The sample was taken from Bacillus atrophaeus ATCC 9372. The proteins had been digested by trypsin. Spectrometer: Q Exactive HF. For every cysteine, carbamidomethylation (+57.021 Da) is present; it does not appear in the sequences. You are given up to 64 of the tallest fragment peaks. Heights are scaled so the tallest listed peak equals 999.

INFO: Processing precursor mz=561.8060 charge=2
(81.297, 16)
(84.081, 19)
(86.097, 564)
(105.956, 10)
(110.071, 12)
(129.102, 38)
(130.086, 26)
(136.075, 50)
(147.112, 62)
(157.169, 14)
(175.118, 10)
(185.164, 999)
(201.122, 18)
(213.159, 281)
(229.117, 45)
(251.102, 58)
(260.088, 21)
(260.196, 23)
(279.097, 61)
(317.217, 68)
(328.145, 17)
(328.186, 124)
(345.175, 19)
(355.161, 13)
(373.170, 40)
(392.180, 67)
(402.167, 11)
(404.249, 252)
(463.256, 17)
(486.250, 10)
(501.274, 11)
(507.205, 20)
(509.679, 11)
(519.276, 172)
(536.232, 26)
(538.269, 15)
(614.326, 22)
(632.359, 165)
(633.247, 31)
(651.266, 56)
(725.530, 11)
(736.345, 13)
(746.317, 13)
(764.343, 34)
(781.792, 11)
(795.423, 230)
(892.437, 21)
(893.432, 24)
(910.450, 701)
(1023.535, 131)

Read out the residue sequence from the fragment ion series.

The neutral mass of the precursor (m/z 561.8060, 2+) is 1121.597 Da.

y ladder, read from the C-terminal end, beginning with water plus a proton (19.018):
y1 147.112: +128.094 = K
y2 260.196: +113.084 = L/I
y3 317.217: +57.021 = G
y4 404.249: +87.032 = S
y5 519.276: +115.027 = D
y6 632.359: +113.083 = L/I
y7 795.423: +163.064 = Y
y8 910.450: +115.027 = D
y9 1023.535: +113.085 = L/I
From the final y ion to the whole peptide (MH+): 99.07 = V

Start at 1.007 (a proton) and follow the b series from the N-terminus:
b2 213.159: +212.152 = possibly L/I + V (order not shown)
b3 328.186: +115.027 = D

Peptide match VLDYIDSGIK; calc. mass 1121.597 Da. Caveat: nothing in these steps tells L from I.

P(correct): 0.99
Marked peaks: [(84.081, "imm(K-NH3)"), (86.097, "imm(L/I)"), (129.102, "y1-H2O"), (130.086, "y1-NH3"), (136.075, "imm(Y)"), (147.112, "y1"), (185.164, "a2"), (201.122, "internal LD-CO"), (213.159, "b2"), (229.117, "internal LD"), (251.102, "internal DY-CO"), (260.088, "internal DSG"), (260.196, "y2"), (279.097, "internal DY"), (317.217, "y3"), (328.186, "b3"), (373.170, "internal IDSG"), (392.180, "internal LDY"), (404.249, "y4"), (507.205, "internal DYID"), (519.276, "y5"), (632.359, "y6"), (795.423, "y7"), (892.437, "y8-H2O"), (893.432, "y8-H2O isotope"), (910.450, "y8"), (1023.535, "y9")]